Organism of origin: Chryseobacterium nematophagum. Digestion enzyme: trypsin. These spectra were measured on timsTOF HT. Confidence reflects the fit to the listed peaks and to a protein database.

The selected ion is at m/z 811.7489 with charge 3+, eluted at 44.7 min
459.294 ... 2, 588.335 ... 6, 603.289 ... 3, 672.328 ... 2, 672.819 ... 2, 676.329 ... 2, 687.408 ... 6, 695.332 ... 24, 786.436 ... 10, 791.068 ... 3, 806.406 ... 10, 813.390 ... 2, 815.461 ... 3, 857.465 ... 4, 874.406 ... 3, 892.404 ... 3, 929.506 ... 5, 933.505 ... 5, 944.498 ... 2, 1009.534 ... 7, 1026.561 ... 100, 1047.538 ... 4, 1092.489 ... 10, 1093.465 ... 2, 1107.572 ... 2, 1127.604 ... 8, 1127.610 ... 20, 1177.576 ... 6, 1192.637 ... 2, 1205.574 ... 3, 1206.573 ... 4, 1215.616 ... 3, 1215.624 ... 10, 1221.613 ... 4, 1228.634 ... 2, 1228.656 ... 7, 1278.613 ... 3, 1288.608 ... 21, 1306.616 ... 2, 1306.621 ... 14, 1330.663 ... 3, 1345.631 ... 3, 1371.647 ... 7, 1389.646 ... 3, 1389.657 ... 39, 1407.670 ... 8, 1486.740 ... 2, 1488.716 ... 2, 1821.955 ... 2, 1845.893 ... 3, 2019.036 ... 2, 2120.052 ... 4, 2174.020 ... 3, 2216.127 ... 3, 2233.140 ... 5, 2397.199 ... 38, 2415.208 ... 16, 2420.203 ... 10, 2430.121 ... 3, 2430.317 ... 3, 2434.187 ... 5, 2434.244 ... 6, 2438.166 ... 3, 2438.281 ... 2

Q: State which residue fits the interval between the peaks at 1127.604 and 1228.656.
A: Measured gap 101.052 versus residue mass 101.048: a match to threonine (T).

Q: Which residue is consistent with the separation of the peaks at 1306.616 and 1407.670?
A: Between the peaks lies a gap of 101.054, matching threonine (T), for which the residue mass is 101.048.

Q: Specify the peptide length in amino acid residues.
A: The peptide has 22 residues.

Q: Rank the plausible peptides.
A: AELTDKGFDDLTTPNQVEQALK
Confidence: 0.99

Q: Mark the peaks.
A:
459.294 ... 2 y4, 588.335 ... 6 y5, 603.289 ... 3 b11 2+, 672.328 ... 2 unknown, 672.819 ... 2 unknown, 676.329 ... 2 unknown, 687.408 ... 6 y6, 695.332 ... 24 b13-H2O 2+, 786.436 ... 10 unknown, 791.068 ... 3 unknown, 806.406 ... 10 unknown, 813.390 ... 2 unknown, 815.461 ... 3 y7, 857.465 ... 4 unknown, 874.406 ... 3 unknown, 892.404 ... 3 unknown, 929.506 ... 5 y8, 933.505 ... 5 unknown, 944.498 ... 2 unknown, 1009.534 ... 7 y9-NH3, 1026.561 ... 100 y9, 1047.538 ... 4 unknown, 1092.489 ... 10 b10, 1093.465 ... 2 unknown, 1107.572 ... 2 unknown, 1127.604 ... 8 y10, 1127.610 ... 20 unknown, 1177.576 ... 6 a11, 1192.637 ... 2 unknown, 1205.574 ... 3 b11, 1206.573 ... 4 b11 isotope, 1215.616 ... 3 unknown, 1215.624 ... 10 unknown, 1221.613 ... 4 unknown, 1228.634 ... 2 unknown, 1228.656 ... 7 y11, 1278.613 ... 3 unknown, 1288.608 ... 21 b12-H2O, 1306.616 ... 2 b12, 1306.621 ... 14 unknown, 1330.663 ... 3 unknown, 1345.631 ... 3 unknown, 1371.647 ... 7 unknown, 1389.646 ... 3 unknown, 1389.657 ... 39 b13-H2O, 1407.670 ... 8 b13, 1486.740 ... 2 unknown, 1488.716 ... 2 unknown, 1821.955 ... 2 unknown, 1845.893 ... 3 b17, 2019.036 ... 2 unknown, 2120.052 ... 4 y19, 2174.020 ... 3 b20, 2216.127 ... 3 y20-NH3, 2233.140 ... 5 y20, 2397.199 ... 38 unknown, 2415.208 ... 16 unknown, 2420.203 ... 10 unknown, 2430.121 ... 3 unknown, 2430.317 ... 3 unknown, 2434.187 ... 5 unknown, 2434.244 ... 6 unknown, 2438.166 ... 3 unknown, 2438.281 ... 2 unknown

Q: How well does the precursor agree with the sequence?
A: By calculation the m/z is 811.7430, which means an error of +7.3 ppm.